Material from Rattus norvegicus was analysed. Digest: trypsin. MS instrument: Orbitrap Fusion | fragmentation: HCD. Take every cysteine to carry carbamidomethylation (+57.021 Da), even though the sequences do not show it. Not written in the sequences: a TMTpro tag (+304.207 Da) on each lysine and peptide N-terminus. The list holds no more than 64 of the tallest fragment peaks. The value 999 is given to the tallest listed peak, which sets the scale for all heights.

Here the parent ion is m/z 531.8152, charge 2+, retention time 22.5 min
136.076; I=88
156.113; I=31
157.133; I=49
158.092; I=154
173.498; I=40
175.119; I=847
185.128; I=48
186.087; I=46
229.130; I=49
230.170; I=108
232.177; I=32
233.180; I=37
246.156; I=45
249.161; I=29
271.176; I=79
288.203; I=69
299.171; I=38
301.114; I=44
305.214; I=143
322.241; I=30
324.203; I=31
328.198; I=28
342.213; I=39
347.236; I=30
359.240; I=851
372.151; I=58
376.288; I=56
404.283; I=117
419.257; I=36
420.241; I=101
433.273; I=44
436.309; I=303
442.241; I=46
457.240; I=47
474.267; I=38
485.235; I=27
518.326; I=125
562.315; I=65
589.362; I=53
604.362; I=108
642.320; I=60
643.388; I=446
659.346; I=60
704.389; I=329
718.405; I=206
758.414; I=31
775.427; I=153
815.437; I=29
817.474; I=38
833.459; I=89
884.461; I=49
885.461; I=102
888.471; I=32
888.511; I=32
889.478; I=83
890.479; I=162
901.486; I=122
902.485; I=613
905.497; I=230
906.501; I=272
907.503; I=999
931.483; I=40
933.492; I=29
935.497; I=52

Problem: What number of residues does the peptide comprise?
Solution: 7 residues long.

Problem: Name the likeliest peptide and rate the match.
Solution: VNADALR - confident, 98%

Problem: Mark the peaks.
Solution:
- 158.092: y1-NH3
- 175.119: y1
- 271.176: y2-NH3
- 288.203: y2
- 301.114: internal-NAD
- 305.214: tag ion
- 342.213: y3-NH3
- 359.240: y3
- 372.151: internal-NADA
- 376.288: a1
- 404.283: b1
- 457.240: y4-NH3
- 474.267: y4
- 518.326: b2
- 589.362: b3
- 642.320: y6-NH3
- 659.346: y6
- 704.389: b4
- 775.427: b5
- 888.511: b6